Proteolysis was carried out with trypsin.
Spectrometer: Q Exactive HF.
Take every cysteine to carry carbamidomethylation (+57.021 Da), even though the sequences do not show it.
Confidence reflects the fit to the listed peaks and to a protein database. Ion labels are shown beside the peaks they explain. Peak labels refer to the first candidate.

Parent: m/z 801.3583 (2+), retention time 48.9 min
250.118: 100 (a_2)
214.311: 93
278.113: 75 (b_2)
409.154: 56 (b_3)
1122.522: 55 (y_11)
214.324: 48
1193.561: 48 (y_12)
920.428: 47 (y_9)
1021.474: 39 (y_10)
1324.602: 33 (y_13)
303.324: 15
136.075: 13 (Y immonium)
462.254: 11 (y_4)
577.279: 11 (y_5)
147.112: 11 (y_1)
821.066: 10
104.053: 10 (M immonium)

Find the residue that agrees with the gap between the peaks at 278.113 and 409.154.
Difference 131.041, in line with methionine (M) (residue mass 131.040).

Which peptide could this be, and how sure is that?
#1 NYMATTGANTDSVEK [99%]